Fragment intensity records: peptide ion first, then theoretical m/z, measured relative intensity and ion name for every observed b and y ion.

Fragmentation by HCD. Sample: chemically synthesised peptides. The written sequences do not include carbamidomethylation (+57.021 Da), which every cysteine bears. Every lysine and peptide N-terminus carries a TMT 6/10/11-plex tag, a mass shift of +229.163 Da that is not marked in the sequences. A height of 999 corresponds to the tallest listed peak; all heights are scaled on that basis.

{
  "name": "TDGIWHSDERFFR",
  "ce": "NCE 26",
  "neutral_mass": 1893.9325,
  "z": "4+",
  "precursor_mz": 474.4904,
  "peaks": [[175.119, 19, "y1"], [313.182, 38, "y4++"], [365.177, 94, "y8+++"], [377.703, 999, "y5++"], [427.204, 113, "y9+++"], [446.245, 94, "b2"], [469.256, 19, "y3"], [470.248, 113, "b6++"], [478.733, 226, "y7++"], [483.906, 75, "y11+++"], [503.266, 207, "b3"], [547.262, 415, "y8++"], [571.277, 528, "b8++"], [616.350, 245, "b4"], [640.302, 245, "y9++"], [802.430, 57, "b5"]]
}

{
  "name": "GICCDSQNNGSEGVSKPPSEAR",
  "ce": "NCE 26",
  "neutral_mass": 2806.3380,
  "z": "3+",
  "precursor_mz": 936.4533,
  "peaks": [[175.119, 170, "y1"], [246.156, 749, "y2"], [287.192, 60, "b1"], [400.276, 170, "b2"], [507.301, 110, "y7++"], [550.817, 200, "y8++"], [559.283, 50, "y5"], [560.306, 80, "b3"], [600.351, 70, "y9++"], [628.862, 639, "y10++"], [656.336, 999, "y6"], [720.337, 60, "b4"], [736.899, 90, "y12++"], [765.410, 110, "y13++"], [822.431, 90, "y14++"], [835.364, 719, "b5"], [879.453, 130, "y15++"], [986.998, 859, "y17++"], [1013.594, 60, "y7"], [1050.455, 160, "b7"], [1076.512, 909, "b16++"], [1100.626, 220, "y8"], [1124.527, 70, "y19++"], [1125.038, 130, "b17++"], [1164.498, 90, "b8"], [1204.542, 170, "y20++"], [1281.602, 440, "b20++"], [1317.120, 220, "b21++"], [1551.636, 140, "b12"]]
}

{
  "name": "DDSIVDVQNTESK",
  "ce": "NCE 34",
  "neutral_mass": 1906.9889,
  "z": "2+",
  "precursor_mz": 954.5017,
  "peaks": [[345.197, 320, "b1"], [376.276, 360, "y1"], [460.224, 969, "b2"], [463.308, 649, "y2"], [547.256, 509, "b3"], [592.350, 190, "y3"], [660.340, 589, "b4"], [693.398, 220, "y4"], [759.409, 380, "b5"], [807.441, 290, "y5"], [874.436, 999, "b6"], [935.500, 290, "y6"], [973.504, 260, "b7"], [1034.568, 420, "y7"], [1101.562, 110, "b8"], [1149.595, 220, "y8"], [1215.605, 40, "b9"], [1248.663, 140, "y9"], [1316.653, 10, "b10"], [1361.747, 40, "y10"], [1445.696, 20, "b11"], [1448.779, 70, "y11"], [1563.806, 10, "y12"]]
}

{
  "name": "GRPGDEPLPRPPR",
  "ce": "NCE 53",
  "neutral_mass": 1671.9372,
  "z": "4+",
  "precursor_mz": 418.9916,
  "peaks": [[175.119, 400, "y1"], [222.150, 80, "b2++"], [272.172, 120, "y2"], [278.177, 20, "y7+++"], [287.192, 100, "b1"], [299.187, 50, "b4++"], [311.693, 40, "y5++"], [356.701, 999, "b5++"], [368.235, 30, "y6++"], [369.224, 300, "y3"], [416.761, 40, "y7++"], [421.222, 80, "b6++"], [443.293, 20, "b2"], [469.748, 30, "b7++"], [597.367, 20, "b4"], [622.378, 20, "y5"], [712.394, 30, "b5"]]
}

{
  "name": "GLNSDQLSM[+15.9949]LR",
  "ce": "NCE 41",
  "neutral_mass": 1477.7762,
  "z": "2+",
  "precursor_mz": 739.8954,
  "peaks": [[175.119, 549, "y1"], [287.192, 360, "b1"], [288.203, 210, "y2"], [400.276, 240, "b2"], [514.319, 300, "b3"], [601.351, 160, "b4"], [716.378, 999, "b5"], [763.413, 10, "y6"], [844.436, 629, "b6"], [957.520, 150, "b7"], [1044.552, 110, "b8"]]
}

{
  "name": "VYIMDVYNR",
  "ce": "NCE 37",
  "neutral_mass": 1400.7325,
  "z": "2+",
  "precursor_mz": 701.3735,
  "peaks": [[175.119, 390, "y1"], [289.162, 60, "y2"], [329.239, 480, "b1"], [452.225, 70, "y3"], [492.302, 340, "b2"], [551.294, 899, "y4"], [605.386, 260, "b3"], [666.321, 80, "y5"], [736.427, 110, "b4"], [797.361, 100, "y6"], [851.453, 999, "b5"], [910.445, 140, "y7"], [950.522, 220, "b6"], [1073.508, 360, "y8"], [1113.585, 60, "b7"], [1227.628, 60, "b8"]]
}

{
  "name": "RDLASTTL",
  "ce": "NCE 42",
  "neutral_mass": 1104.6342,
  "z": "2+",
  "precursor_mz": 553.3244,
  "peaks": [[132.102, 671, "y1"], [233.150, 999, "y2"], [334.197, 33, "y3"], [343.213, 442, "b4++"], [386.271, 229, "b1"], [386.729, 753, "b5++"], [437.253, 442, "b6++"], [487.777, 229, "b7++"], [501.298, 344, "b2"], [614.382, 147, "b3"], [685.419, 197, "b4"], [772.451, 164, "b5"], [873.499, 82, "b6"], [974.547, 16, "b7"]]
}

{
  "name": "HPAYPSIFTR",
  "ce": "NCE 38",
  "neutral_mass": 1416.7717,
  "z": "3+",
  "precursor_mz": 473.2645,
  "peaks": [[175.119, 160, "y1"], [184.118, 50, "b1++"], [232.645, 100, "b2++"], [268.163, 140, "b3++"], [268.663, 40, "y4++"], [276.167, 40, "y2"], [360.706, 50, "y6++"], [367.229, 999, "b1"], [423.235, 100, "y3"], [464.282, 60, "b2"], [535.319, 290, "b3"], [536.319, 160, "y4"], [623.351, 300, "y5"], [698.382, 50, "b4"], [720.404, 420, "y6"], [883.467, 60, "y7"]]
}

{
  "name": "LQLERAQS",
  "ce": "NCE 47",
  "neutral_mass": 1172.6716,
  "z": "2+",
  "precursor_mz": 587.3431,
  "peaks": [[106.050, 80, "y1"], [234.108, 40, "y2"], [343.254, 450, "b1"], [435.274, 190, "b5++"], [461.247, 280, "y4"], [471.313, 999, "b2"], [584.397, 490, "b3"], [590.289, 50, "y5"], [703.373, 90, "y6"], [713.440, 380, "b4"], [831.432, 140, "y7"]]
}

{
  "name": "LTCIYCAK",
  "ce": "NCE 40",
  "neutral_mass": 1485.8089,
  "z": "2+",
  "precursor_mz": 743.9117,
  "peaks": [[343.254, 729, "b1"], [376.276, 519, "y1"], [444.302, 430, "b2"], [447.313, 400, "y2"], [604.333, 999, "b3"], [607.344, 490, "y3"], [717.417, 430, "b4"], [770.407, 490, "y4"], [880.480, 280, "b5"], [883.491, 160, "y5"], [1040.511, 160, "b6"], [1043.521, 110, "y6"], [1111.548, 70, "b7"], [1144.569, 180, "y7"]]
}

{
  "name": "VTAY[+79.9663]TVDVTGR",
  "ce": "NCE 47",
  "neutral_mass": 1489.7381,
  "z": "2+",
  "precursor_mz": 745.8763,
  "peaks": [[175.119, 609, "y1"], [232.140, 260, "y2"], [329.239, 589, "b1"], [333.188, 240, "y3"], [430.286, 350, "b2"], [432.257, 999, "y4"], [501.323, 430, "b3"], [547.283, 130, "y5"], [646.352, 70, "y6"], [744.353, 170, "b4"], [747.400, 70, "y7"], [845.401, 80, "b5"], [990.429, 20, "y8"], [1059.496, 70, "b7"], [1061.466, 20, "y9"], [1162.514, 20, "y10"]]
}

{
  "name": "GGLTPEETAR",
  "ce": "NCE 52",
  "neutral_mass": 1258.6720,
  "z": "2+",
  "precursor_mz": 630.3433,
  "peaks": [[175.119, 999, "y1"], [246.156, 190, "y2"], [287.192, 260, "b1"], [344.213, 759, "b2"], [347.204, 230, "y3"], [457.297, 909, "b3"], [476.246, 190, "y4"], [558.345, 739, "b4"], [702.342, 90, "y6"], [784.440, 120, "b6"]]
}

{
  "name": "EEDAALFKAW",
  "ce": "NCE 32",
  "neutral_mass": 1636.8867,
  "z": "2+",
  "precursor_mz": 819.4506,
  "peaks": [[205.097, 10, "y1"], [359.213, 260, "b1"], [488.255, 190, "b2"], [603.282, 849, "b3"], [633.392, 220, "y3"], [674.319, 170, "b4"], [681.887, 999, "b8++"], [717.406, 929, "b9++"], [745.357, 270, "b5"], [780.461, 230, "y4"], [858.441, 250, "b6"], [893.545, 120, "y5"], [964.582, 80, "y6"], [1005.509, 120, "b7"], [1035.619, 300, "y7"], [1150.646, 60, "y8"], [1279.688, 60, "y9"]]
}